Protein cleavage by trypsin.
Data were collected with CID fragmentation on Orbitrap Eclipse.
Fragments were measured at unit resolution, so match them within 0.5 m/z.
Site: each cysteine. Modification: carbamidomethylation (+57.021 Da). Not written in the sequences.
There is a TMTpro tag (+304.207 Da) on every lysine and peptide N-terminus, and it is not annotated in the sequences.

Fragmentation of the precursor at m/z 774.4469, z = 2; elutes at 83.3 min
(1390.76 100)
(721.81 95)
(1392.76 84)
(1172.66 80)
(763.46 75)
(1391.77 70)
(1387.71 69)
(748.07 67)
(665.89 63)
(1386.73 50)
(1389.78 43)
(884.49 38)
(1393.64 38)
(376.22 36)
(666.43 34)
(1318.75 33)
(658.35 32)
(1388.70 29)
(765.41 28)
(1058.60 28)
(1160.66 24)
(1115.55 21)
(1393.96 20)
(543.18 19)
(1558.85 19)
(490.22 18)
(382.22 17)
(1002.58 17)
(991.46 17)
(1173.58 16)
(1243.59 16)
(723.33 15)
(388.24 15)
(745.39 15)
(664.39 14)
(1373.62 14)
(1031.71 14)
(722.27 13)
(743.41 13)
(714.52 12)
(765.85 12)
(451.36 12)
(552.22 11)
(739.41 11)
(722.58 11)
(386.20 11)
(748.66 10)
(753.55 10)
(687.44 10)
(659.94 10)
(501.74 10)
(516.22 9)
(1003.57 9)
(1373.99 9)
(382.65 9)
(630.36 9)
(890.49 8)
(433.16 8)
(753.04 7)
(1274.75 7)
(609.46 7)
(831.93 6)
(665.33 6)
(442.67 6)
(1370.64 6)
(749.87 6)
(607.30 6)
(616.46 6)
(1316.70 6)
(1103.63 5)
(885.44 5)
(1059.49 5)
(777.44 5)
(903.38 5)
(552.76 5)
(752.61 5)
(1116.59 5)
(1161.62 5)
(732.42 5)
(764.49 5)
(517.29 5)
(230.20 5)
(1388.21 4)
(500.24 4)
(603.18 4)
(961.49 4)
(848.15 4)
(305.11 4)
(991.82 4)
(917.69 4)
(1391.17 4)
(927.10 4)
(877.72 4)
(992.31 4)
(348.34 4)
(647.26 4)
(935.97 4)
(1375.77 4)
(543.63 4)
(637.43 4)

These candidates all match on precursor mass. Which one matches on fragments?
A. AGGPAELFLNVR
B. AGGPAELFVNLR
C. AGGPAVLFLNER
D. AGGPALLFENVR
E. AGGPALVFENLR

Chosen: D (AGGPALLFENVR).

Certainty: 99%
Peak labels: 348.34 (a1), 376.22 (b1), 388.24 (y3), 433.16 (b2), 490.22 (b3), 500.24 (y4-NH3), 517.29 (y4), 630.36 (a5), 647.26 (y5-NH3), 658.35 (b5), 664.39 (y5), 665.33 (y5 iso1), 743.41 (a6), 765.41 (precursor-H2O++), 777.44 (y6), 884.49 (b7), 885.44 (b7 iso1), 890.49 (y7), 961.49 (y8), 1031.71 (b8), 1058.60 (y9), 1059.49 (y9 iso1), 1115.55 (y10), 1116.59 (y10 iso1), 1160.66 (b9), 1161.62 (b9 iso1), 1172.66 (y11), 1173.58 (y11 iso1), 1274.75 (b10), 1373.62 (b11)